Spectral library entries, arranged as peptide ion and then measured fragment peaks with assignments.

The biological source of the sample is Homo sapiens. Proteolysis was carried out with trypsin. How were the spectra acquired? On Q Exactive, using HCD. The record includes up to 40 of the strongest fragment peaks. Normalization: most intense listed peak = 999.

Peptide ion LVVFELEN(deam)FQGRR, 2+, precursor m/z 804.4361
129.102 286
130.065 191
136.076 553
159.092 375
173.129 151
175.119 632 y1
185.165 668 a2
197.129 97
201.124 167
213.160 999 b2
215.139 90
219.150 119 internal VF-CO
247.145 107 internal VF
277.118 129 internal FE
312.228 336 b3
332.189 153
376.188 108 internal VFE
390.202 96 internal FEL
489.268 149 internal VFEL
510.764 230 y8++
588.339 140 b5
646.348 149 y5-NH3
648.824 130 y10++
663.370 530 y5
664.382 138
698.356 359 y11++
748.389 89
761.374 148 y6-NH3
778.397 144 y6
795.430 147 p-H2O++
890.409 182 y7-NH3
907.439 103 y7
1003.497 192 y8-NH3
1020.522 108 y8
1132.548 199 y9-NH3
1279.614 282 y10-NH3
1296.633 128 y10
1378.678 185 y11-NH3
1433.748 154 b12
1451.765 151
Assignment confidence: 99%